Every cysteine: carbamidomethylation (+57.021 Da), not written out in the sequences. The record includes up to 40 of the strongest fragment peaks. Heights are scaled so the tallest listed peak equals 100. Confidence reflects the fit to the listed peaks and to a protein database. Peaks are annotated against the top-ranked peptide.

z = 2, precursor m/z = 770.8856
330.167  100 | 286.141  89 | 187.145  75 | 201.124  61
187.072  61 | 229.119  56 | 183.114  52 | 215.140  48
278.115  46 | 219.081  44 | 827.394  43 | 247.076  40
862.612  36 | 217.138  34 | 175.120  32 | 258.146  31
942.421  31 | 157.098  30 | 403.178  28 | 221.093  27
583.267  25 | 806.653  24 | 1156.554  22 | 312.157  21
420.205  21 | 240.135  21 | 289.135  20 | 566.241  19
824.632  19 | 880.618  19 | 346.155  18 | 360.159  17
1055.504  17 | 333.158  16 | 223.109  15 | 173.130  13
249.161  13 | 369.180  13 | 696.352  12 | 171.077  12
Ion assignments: 175.120 is y_1 +R | 420.205 is y_4 +GGM | 583.267 is y_5 +Y | 696.352 is y_6 +I | 827.394 is y_7 +M | 942.421 is y_8 +D | 1055.504 is y_9 +L | 1156.554 is y_10 +T | 157.098 is b_2 +VG | 286.141 is b_3 +E | 289.135 is y_2-NH3 | 346.155 is y_3-NH3 | 403.178 is y_4-NH3 | 566.241 is y_5-NH3 | 258.146 is a_3 | 278.115 is int. YGG | 312.157 is int. EVT-H2O | 330.167 is int. EVT | 360.159 is int. LDM
ID: VGEVTLDMIYGGMR
Assignment confidence: 0.99
Modifications: none
Molecular formula: C66H109N17O21S2
Calculated mass: 1539.7425 Da
Error: +9.2 ppm
Share of listed intensity explained: 47%
Source protein: Citrate synthase (MGAL_10B048303, A0A8B6C153)
Position in protein: 62-75
Precursor neutral mass: 1539.757 Da
Order taken from the database: V1-G2, G11-M13

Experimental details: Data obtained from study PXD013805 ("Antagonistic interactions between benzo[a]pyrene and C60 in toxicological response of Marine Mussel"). This sample is of Mytilus galloprovincialis origin. Conditions of this sample: material: digestive gland. The digest was prepared with trypsin. MS used: LTQ Orbitrap Velos.